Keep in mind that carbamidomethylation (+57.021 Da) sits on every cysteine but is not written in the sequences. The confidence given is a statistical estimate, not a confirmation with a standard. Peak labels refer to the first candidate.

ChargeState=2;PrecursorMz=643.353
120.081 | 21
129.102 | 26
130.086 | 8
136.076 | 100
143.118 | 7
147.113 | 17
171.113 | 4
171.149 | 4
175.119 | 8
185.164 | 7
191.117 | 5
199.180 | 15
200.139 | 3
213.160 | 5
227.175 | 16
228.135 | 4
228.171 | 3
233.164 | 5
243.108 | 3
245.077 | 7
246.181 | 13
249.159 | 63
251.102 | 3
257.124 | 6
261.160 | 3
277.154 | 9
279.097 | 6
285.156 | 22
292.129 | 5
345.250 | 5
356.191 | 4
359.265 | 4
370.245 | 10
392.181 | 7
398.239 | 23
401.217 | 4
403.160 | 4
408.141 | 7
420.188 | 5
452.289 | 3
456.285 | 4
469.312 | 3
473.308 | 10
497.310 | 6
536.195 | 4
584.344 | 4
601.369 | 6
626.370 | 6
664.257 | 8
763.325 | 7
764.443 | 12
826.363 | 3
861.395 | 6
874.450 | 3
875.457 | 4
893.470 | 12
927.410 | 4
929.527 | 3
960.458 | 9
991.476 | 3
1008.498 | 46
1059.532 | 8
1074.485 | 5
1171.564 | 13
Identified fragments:
  147.113 y1 +K
  861.395 y7
  960.458 y8 +V
  1059.532 y9 +V
  227.175 b2 +IL
  129.102 y1-18
  130.086 y1-17
  199.180 a2
Plausible peptides:
1) ILVVDNVEEQK (90%)
Mods: none | Molecular formula: C56H96N14O20 | Explained intensity: 16% | Bonds covered: 4 of 10
Looks chimeric with: LYDEYQQVVK (2+, m/z 642.83): y2 246.181, b2 277.154, y3 345.250, b3 392.181, y4 473.308, y5 601.369, y7 893.470, y8 1008.498, y9 1171.564

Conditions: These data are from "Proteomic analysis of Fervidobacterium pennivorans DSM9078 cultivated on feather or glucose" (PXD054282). Sample species: Fervidobacterium pennivorans DSM 9078. Conditions of this sample: strain: DSM 9078; genome: CP003260. Proteins were digested with trypsin. Acquisition was done on Orbitrap Exploris 480.